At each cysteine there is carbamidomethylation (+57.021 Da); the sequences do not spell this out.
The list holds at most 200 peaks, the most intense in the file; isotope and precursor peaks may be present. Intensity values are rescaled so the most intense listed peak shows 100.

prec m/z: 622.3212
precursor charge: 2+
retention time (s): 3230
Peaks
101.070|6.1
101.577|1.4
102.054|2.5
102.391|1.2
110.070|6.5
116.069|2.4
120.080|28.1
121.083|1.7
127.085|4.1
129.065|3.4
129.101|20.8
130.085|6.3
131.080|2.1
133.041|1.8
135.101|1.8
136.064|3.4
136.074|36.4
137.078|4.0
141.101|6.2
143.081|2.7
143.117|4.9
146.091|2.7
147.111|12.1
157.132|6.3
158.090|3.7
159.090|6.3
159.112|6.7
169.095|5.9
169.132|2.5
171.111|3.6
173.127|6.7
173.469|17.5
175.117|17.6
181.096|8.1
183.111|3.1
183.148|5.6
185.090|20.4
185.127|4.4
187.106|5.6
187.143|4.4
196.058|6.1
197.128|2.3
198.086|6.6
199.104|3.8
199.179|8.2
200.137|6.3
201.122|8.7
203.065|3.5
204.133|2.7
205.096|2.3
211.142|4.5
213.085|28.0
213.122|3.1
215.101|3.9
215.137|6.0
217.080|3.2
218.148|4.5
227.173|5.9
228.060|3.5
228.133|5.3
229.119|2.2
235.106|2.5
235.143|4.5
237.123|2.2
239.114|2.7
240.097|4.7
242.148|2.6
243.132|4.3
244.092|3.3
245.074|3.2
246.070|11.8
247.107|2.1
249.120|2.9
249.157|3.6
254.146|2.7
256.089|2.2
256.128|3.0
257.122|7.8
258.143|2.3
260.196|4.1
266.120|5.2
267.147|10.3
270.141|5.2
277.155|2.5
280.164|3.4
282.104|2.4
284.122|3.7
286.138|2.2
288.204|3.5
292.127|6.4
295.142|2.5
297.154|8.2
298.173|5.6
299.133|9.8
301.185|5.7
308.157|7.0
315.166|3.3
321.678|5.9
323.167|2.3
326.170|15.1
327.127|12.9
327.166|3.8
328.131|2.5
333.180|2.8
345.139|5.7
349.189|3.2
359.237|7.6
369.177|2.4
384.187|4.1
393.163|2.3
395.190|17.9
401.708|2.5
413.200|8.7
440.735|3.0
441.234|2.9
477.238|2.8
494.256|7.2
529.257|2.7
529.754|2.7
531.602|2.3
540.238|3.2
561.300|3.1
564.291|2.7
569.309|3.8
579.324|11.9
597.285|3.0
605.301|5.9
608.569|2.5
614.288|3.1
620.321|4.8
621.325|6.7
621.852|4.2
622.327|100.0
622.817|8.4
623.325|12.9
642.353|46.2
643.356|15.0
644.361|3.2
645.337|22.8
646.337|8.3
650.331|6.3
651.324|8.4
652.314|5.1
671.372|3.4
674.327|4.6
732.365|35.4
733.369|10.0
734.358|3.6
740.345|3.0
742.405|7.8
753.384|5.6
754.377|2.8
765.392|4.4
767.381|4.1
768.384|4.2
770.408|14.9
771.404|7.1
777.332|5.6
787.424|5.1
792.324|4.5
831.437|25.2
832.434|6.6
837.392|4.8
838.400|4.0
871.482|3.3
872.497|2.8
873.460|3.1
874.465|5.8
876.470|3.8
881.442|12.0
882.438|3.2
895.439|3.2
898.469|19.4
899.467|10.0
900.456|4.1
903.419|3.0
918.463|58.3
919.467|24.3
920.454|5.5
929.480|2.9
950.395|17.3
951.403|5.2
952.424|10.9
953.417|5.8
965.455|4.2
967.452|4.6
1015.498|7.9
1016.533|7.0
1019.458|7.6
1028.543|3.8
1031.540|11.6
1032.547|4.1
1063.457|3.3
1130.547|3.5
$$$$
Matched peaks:
* 147.111 = y1
* 218.148 = y2
* 349.189 = y3
* 477.238 = y4
* 645.337 = y6
* 323.167 = y6²⁺
* 732.365 = y7
* 831.437 = y8
* 918.463 = y9
* 1031.540 = y10
* 213.085 = b2
* 326.170 = b3
* 413.200 = b4
* 767.381 = b8
* 895.439 = b9
* 129.101 = y1-H2O
* 130.085 = y1-NH3
* 200.137 = y2-H2O
* 201.122 = y2-NH3
* 900.456 = y9-H2O
* 308.157 = b3-H2O
* 395.190 = b4-H2O
* 494.256 = b5-H2O
* 185.090 = a2
* 298.173 = a3
* 256.128 = int. SPA
* 297.154 = int. PAQ
* 384.187 = int. SPAQ
* 101.070 = imm(Q)
* 646.337 = y6 isotope
* 733.369 = y7 isotope
* 832.434 = y8 isotope
* 919.467 = y9 isotope
* 1032.547 = y10 isotope
Top hit: DPISVSPAQMAK
How sure: secure
Runners-up: none found
PTMs: none
Formula: C53H90N14O18S
Mass error: +0.0 ppm
Intensity explained: 29%
Bond coverage: 9 of 11
Precursor neutral mass: 1242.628 Da
Order not fixed by the main ion series: D1-P2, P7-A8

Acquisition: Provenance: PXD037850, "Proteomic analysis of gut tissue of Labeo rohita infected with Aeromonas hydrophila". The specimen is from Labeo rohita. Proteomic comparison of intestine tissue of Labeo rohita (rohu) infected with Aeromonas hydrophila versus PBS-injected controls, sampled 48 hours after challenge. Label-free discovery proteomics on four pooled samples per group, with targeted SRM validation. The sample: material: intestine tissue; treatment: vehicle (PBS injection); time: 48 hours post infection. Proteolysis: trypsin. Spectra from Orbitrap Fusion, fragmentation method HCD.